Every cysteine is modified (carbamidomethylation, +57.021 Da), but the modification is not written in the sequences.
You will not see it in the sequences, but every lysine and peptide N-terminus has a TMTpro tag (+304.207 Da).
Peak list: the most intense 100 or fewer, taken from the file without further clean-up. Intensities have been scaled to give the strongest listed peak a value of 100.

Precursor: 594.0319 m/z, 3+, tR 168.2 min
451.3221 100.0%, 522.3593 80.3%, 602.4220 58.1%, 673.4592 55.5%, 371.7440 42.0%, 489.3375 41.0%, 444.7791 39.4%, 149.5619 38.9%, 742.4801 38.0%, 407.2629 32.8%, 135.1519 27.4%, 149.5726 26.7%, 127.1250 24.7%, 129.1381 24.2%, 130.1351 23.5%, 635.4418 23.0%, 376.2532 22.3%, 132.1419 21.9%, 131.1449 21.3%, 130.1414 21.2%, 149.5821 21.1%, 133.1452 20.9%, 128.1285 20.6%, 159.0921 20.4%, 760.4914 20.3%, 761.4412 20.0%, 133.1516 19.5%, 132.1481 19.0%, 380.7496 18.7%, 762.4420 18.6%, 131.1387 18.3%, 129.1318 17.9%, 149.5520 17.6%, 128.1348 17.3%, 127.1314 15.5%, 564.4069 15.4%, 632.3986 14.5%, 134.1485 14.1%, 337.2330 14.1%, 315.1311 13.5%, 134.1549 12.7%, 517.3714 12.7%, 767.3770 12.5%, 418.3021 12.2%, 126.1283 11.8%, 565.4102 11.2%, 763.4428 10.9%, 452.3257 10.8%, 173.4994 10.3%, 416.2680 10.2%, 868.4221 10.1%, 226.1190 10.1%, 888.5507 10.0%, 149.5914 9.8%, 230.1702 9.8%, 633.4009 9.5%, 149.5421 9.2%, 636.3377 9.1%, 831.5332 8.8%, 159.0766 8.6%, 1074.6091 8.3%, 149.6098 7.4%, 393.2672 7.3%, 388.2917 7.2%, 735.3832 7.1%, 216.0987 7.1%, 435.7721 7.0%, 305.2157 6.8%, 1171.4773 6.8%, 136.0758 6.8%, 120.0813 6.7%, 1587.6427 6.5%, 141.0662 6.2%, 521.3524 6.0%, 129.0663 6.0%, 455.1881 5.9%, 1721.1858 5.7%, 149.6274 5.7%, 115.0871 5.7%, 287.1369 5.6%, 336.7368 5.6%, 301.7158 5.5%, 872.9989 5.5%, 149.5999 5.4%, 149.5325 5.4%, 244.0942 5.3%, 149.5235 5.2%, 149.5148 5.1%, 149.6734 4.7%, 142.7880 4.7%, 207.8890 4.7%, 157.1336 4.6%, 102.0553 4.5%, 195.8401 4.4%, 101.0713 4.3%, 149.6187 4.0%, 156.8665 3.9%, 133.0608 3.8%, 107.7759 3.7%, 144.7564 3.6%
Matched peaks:
451.3221	y1
522.3593	y2
602.4220	b3
673.4592	b4
489.3375	b2
742.4801	b5-H2O
135.1519	tag reporter
127.1250	tag reporter
129.1381	tag reporter
130.1351	tag reporter
635.4418	y3
376.2532	b1
132.1419	tag reporter
131.1449	tag reporter
130.1414	tag reporter
133.1452	tag reporter
128.1285	tag reporter
760.4914	b5
133.1516	tag reporter
132.1481	tag reporter
131.1387	tag reporter
129.1318	tag reporter
128.1348	tag reporter
127.1314	tag reporter
134.1485	tag reporter
315.1311	internal AGAD
134.1549	tag reporter
126.1283	tag reporter
452.3257	y1 iso1
888.5507	b7
831.5332	b6
159.0766	internal AS
1074.6091	b9
216.0987	internal SAG
305.2157	cleaved tag
141.0662	internal AS-H2O
129.0663	internal AG
287.1369	internal ASAG
244.0942	internal GAD
101.0713	internal AG-CO
Putative peptide: ALIASAGADALAK
Reliability: confident, 99%
Other candidates: -
Molecular formula: C67[13C]14H140N16[15N]4O23
Calculated monoisotopic mass: 1779.0751 Da
Intensity explained: 57%
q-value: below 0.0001
Source protein: Striatin-4 (Strn4, P58404)
Observed mass: 1779.074 Da
Stretches of unproven order: A8-D9

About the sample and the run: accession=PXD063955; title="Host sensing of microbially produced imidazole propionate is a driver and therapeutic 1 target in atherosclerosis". The biological material was derived from Mus musculus. Proteins were digested with trypsin. The measurements used Orbitrap Fusion as the mass spectrometer and HCD for fragmentation.